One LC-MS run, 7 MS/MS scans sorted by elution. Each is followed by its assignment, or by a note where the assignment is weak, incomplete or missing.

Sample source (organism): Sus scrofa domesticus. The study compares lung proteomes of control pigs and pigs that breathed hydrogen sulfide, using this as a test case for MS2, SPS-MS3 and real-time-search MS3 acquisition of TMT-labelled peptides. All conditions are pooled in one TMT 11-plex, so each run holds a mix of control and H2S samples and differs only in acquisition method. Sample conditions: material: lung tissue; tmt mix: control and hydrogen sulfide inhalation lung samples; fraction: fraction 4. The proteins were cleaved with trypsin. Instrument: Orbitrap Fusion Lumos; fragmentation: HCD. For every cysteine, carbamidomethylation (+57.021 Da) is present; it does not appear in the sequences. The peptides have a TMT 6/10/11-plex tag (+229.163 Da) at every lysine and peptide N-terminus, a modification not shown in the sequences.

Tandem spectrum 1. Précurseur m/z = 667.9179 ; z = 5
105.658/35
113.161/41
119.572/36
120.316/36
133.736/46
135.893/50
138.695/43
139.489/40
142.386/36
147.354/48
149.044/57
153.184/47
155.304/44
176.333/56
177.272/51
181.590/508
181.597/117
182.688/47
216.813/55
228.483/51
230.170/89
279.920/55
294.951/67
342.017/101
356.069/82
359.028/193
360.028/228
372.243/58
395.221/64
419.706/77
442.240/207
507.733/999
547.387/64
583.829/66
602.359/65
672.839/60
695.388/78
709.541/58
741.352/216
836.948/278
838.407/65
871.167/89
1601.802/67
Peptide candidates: unknown

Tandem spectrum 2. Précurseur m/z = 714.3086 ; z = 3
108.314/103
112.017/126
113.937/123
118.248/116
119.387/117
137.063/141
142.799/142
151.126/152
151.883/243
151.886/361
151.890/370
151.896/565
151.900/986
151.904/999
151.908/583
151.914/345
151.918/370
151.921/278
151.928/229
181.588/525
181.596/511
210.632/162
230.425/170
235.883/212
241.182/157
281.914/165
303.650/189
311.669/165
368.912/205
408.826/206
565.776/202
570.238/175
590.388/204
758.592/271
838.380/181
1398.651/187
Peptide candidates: not identified

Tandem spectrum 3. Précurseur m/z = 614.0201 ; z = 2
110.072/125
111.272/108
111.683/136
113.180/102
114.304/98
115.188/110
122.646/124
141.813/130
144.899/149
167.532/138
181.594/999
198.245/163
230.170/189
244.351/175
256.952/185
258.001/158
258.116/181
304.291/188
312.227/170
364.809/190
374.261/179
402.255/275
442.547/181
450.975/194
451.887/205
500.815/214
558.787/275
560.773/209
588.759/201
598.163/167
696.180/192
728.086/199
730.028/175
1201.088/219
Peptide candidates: none found

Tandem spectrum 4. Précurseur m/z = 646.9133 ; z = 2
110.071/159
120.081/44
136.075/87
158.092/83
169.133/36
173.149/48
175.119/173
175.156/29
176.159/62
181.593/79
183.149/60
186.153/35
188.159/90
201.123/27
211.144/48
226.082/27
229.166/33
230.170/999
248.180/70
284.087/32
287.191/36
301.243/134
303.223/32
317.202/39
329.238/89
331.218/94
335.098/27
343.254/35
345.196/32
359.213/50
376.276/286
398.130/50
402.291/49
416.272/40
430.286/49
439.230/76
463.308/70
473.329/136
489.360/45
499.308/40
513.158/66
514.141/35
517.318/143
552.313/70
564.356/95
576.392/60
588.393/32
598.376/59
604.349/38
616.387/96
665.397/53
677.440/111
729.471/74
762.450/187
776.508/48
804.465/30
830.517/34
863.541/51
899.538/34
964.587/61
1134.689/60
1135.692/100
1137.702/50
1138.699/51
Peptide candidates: {"TVSSLSLK": "strong"}
Peak labels:
110.071/159 "?"
120.081/44 "?"
136.075/87 "?"
158.092/83 "?"
169.133/36 "?"
173.149/48 "?"
175.119/173 "?"
175.156/29 "?"
176.159/62 "?"
181.593/79 "?"
183.149/60 "?"
186.153/35 "?"
188.159/90 "?"
201.123/27 "?"
211.144/48 "?"
226.082/27 "?"
229.166/33 "?"
230.170/999 "intact tag"
248.180/70 "?"
284.087/32 "?"
287.191/36 "?"
301.243/134 "?"
303.223/32 "a1"
317.202/39 "?"
329.238/89 "?"
331.218/94 "b1"
335.098/27 "?"
343.254/35 "?"
345.196/32 "?"
359.213/50 "?"
376.276/286 "y1"
398.130/50 "?"
402.291/49 "a2"
416.272/40 "?"
430.286/49 "b2"
439.230/76 "?"
463.308/70 "?"
473.329/136 "?"
489.360/45 "y2"
499.308/40 "b3-H2O"
513.158/66 "?"
514.141/35 "?"
517.318/143 "b3"
552.313/70 "?"
564.356/95 "?"
576.392/60 "y3"
588.393/32 "?"
598.376/59 "?"
604.349/38 "b4"
616.387/96 "?"
665.397/53 "?"
677.440/111 "?"
729.471/74 "?"
762.450/187 "?"
776.508/48 "y5"
804.465/30 "b6"
830.517/34 "?"
863.541/51 "y6"
899.538/34 "b7-H2O"
964.587/61 "?"
1134.689/60 "?"
1135.692/100 "?"
1137.702/50 "?"
1138.699/51 "?"

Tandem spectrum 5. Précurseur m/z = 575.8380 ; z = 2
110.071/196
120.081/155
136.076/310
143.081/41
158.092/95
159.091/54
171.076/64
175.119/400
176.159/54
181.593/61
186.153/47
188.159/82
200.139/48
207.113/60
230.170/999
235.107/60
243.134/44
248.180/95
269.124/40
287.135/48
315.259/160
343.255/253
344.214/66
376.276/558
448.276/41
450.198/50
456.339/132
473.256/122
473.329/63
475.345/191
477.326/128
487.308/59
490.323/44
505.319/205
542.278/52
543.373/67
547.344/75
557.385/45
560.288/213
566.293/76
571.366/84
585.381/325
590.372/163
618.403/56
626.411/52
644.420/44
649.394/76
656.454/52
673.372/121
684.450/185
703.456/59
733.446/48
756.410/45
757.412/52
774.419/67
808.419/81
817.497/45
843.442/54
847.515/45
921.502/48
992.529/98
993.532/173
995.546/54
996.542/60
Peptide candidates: {"LLEVYER": "strong"}
Peak labels:
110.071/196 "?"
120.081/155 "?"
136.076/310 "imm(Y)"
143.081/41 "?"
158.092/95 "y1-NH3"
159.091/54 "?"
171.076/64 "?"
175.119/400 "y1"
176.159/54 "?"
181.593/61 "?"
186.153/47 "?"
188.159/82 "?"
200.139/48 "?"
207.113/60 "?"
230.170/999 "intact tag"
235.107/60 "?"
243.134/44 "?"
248.180/95 "?"
269.124/40 "?"
287.135/48 "y2-NH3"
315.259/160 "a1"
343.255/253 "b1"
344.214/66 "?"
376.276/558 "?"
448.276/41 "?"
450.198/50 "y3-NH3"
456.339/132 "b2"
473.256/122 "?"
473.329/63 "?"
475.345/191 "?"
477.326/128 "?"
487.308/59 "?"
490.323/44 "?"
505.319/205 "?"
542.278/52 "?"
543.373/67 "?"
547.344/75 "?"
557.385/45 "a3"
560.288/213 "?"
566.293/76 "y4"
571.366/84 "?"
585.381/325 "b3"
590.372/163 "?"
618.403/56 "?"
626.411/52 "?"
644.420/44 "?"
649.394/76 "?"
656.454/52 "a4"
673.372/121 "?"
684.450/185 "b4"
703.456/59 "?"
733.446/48 "?"
756.410/45 "?"
757.412/52 "?"
774.419/67 "?"
808.419/81 "y6"
817.497/45 "?"
843.442/54 "?"
847.515/45 "b5"
921.502/48 "?"
992.529/98 "?"
993.532/173 "?"
995.546/54 "?"
996.542/60 "?"
Apparently also in the isolation window: NESLTSMNLEK/3 at m/z 575.32, with y1 376.28, b2 473.26, y2 505.32, b3 560.29, y3 618.40, b4 673.37, b5 774.42

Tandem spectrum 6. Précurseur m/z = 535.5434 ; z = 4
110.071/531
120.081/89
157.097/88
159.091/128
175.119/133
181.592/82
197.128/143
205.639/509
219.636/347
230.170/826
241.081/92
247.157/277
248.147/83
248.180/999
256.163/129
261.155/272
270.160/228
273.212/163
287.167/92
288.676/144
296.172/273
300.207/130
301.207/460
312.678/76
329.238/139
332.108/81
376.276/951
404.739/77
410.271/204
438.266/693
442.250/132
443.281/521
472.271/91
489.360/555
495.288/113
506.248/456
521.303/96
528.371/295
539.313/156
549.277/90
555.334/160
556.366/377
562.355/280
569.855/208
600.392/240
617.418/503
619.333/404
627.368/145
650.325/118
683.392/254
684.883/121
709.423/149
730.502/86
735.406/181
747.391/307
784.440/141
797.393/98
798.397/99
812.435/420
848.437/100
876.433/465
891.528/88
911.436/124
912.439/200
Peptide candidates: not identified
Several fragments fit a peptide of similar m/z: M(+15.99)ELQEIQLK/3 at m/z 535.98, with y1 376.28, y2 489.36, b2 506.25, y3 617.42, b3 619.33, y4 730.50, b4 747.39, b5 876.43

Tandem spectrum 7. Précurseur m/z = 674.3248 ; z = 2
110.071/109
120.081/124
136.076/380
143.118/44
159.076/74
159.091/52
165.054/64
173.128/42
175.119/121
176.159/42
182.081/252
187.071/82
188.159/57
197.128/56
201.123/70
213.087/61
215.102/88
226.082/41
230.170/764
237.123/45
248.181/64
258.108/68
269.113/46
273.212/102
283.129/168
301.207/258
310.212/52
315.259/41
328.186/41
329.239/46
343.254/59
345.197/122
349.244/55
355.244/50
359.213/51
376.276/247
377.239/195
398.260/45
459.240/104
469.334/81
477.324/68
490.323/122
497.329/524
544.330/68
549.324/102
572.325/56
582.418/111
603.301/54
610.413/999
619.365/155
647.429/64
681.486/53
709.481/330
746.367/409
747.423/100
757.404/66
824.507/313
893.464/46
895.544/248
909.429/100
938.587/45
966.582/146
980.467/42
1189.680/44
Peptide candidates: not identified